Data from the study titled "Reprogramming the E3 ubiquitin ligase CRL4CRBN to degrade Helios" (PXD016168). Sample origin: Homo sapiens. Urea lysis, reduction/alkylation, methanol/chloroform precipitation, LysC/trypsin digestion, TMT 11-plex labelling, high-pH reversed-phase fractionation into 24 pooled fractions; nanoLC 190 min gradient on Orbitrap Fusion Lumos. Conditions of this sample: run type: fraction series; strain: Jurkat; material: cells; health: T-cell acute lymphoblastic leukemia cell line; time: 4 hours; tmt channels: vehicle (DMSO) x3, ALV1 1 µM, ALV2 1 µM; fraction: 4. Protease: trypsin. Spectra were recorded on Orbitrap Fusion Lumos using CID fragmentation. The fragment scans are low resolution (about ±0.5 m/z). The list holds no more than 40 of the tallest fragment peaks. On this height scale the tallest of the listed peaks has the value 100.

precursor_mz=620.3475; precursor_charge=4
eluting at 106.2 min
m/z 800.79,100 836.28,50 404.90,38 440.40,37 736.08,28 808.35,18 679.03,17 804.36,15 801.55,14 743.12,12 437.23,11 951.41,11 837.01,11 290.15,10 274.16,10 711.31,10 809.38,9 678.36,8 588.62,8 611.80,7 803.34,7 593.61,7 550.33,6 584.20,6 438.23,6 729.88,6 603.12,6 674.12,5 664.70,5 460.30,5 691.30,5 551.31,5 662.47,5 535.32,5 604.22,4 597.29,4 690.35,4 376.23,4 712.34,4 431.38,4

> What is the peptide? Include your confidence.
(+229.16)-IIRPLTVYGLEDAPGGHGEVR (0.99)

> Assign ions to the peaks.
mz,ion
274.16,y2
460.30,y4
597.29,y5
711.31,y7
808.35,y8
404.90,y8++
440.40,y9++
678.36,b10++
743.12,b11++
800.79,b12++
836.28,b13++
736.08,b19+++
712.34,y7 isotope
809.38,y8 isotope

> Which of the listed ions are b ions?
b10, b11, b12, b13 and b19.

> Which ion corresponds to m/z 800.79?
That peak, m/z 800.79, is b12++: the first 12 residues (IIRPLTVYGLED), charge 2+.

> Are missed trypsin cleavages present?
None present.